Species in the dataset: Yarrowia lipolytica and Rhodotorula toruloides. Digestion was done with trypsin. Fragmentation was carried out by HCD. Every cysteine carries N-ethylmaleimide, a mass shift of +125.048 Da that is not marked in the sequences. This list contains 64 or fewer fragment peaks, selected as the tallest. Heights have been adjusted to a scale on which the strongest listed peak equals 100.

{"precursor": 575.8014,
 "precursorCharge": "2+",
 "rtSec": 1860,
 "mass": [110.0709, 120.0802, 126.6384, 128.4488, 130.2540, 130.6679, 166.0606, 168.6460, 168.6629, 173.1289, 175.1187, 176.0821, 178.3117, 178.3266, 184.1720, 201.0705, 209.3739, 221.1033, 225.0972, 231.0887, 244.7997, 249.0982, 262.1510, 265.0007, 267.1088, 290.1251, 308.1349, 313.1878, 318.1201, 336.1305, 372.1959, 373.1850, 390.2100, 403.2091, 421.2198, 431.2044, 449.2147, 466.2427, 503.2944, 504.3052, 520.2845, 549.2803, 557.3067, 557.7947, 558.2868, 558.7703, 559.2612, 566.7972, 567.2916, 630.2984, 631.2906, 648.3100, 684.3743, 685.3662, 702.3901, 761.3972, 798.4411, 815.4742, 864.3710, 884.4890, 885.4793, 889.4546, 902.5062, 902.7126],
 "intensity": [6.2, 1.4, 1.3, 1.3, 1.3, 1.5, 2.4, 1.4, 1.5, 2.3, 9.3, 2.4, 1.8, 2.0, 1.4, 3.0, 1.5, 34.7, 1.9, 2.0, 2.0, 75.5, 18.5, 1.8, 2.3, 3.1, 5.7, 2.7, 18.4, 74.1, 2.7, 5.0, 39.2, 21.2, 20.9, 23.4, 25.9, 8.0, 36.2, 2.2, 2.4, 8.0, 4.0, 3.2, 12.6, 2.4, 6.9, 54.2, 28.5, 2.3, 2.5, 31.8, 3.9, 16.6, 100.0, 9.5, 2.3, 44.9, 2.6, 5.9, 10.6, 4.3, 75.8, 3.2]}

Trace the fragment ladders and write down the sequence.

With a charge of 2+, the precursor at m/z 575.8014 amounts to 1149.588 Da as a neutral molecule.

y series read C-terminus first; origin at water plus a proton (19.018):
y1 175.1187: +156.1009 = R
y2 262.1510: +87.0323 = S
y3 390.2100: +128.0590 = Q
y4 503.2944: +113.0844 = L/I
y6 702.3901: +199.0957 = a gap consistent with A + Q
y7 815.4742: +113.0841 = L/I
y8 902.5062: +87.0320 = S
From the final y ion to the whole peptide (MH+): 248.09 = a gap consistent with M(+15.99) + T

The b ladder begins at 1.007 (a proton) and is read from the N-terminus:
b2 249.0982: +248.0909 = a gap consistent with M(+15.99) + T
b3 336.1305: +87.0323 = S
b4 449.2147: +113.0842 = L/I
b6 648.3100: +199.0953 = a gap consistent with A + Q
b7 761.3972: +113.0872 = L/I
b8 889.4546: +128.0574 = Q
Subtract the last b ion from the whole peptide (MH+, less water): 243.13 = a gap consistent with D + K, or R + S

That gives (248.0909 Da)SL(199.0953 Da)LQSR; these steps do not settle the rest. Leu and Ile weigh the same, so both are written L.

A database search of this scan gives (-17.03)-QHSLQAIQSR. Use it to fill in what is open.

248.0909: (-17.03)-QH, 248.091 by calculation
199.0953: QA, 199.096 by calculation
Total: 1149.589 Da calculated, 1149.588 Da from the precursor.

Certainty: 0.99
Assignments: y1 = 175.1187, y2 = 262.1510, y3 = 390.2100, y4 = 503.2944, y6 = 702.3901, y7 = 815.4742, y8 = 902.5062, y9^2 = 520.2845, b2 = 249.0982, b3 = 336.1305, b4 = 449.2147, b6 = 648.3100, b7 = 761.3972, b8 = 889.4546, y3-H2O = 372.1959, y3-NH3 = 373.1850, y5-NH3 = 557.3067, y6-H2O = 684.3743, y6-NH3 = 685.3662, y7-NH3 = 798.4411, y8-H2O = 884.4890, y8-NH3 = 885.4793, b2-H2O = 231.0887, b3-H2O = 318.1201, b4-H2O = 431.2044, b5-H2O = 559.2612, b6-H2O = 630.2984, a2 = 221.1033, a3 = 308.1349, a4 = 421.2198, precursor-H2O^2 = 566.7972, precursor-NH3^2 = 567.2916, internal HS = 225.0972, internal LQA = 313.1878, internal HSLQ = 466.2427, immonium H = 110.0709